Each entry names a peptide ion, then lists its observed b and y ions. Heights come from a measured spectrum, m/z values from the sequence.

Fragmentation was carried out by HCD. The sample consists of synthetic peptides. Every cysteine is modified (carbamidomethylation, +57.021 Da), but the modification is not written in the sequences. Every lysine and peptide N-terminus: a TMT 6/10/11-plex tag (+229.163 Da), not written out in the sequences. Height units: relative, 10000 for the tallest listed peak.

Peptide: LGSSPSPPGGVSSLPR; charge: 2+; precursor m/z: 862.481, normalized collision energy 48
175.119: 7529 <y1>
272.172: 9292 <y2>
343.254: 9175 <b1>
385.256: 2471 <y3>
400.276: 8472 <b2>
435.246: 353 <y9++>
472.288: 1765 <y4>
483.772: 471 <y10++>
487.308: 10000 <b3>
559.320: 1882 <y5>
574.340: 9058 <b4>
658.388: 706 <y6>
671.393: 235 <b5>
715.410: 706 <y7>
758.425: 7295 <b6>
772.431: 1177 <y8>
869.484: 2354 <y9>
966.537: 3176 <y10>
1053.569: 471 <y11>
1066.573: 706 <b10>
1150.621: 1882 <y12>
1237.654: 588 <y13>
1381.707: 941 <y15>

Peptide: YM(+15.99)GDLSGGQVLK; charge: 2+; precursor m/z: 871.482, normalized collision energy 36
376.276: 10000 <y1>
393.234: 5098 <b1>
489.360: 5400 <y2>
540.269: 700 <b2>
588.428: 2100 <y3>
712.317: 2900 <b4>
716.487: 800 <y4>
773.508: 1500 <y5>
825.401: 900 <b5>
830.530: 4199 <y6>
912.433: 400 <b6>
917.562: 3401 <y7>
1030.646: 5601 <y8>
1145.673: 700 <y9>
1154.535: 1000 <b9>
1202.694: 2100 <y10>
1253.603: 1400 <b10>
1366.687: 700 <b11>

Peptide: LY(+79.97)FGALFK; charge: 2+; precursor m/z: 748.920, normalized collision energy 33
343.254: 8501 <b1>
376.276: 10000 <y1>
523.344: 8101 <y2>
586.284: 5601 <b2>
636.428: 3999 <y3>
707.465: 2300 <y4>
733.352: 3201 <b3>
764.487: 5098 <y5>
790.374: 2000 <b4>
861.411: 3501 <b5>
911.555: 4099 <y6>
974.495: 4800 <b6>
1121.563: 3501 <b7>
1154.585: 3899 <y7>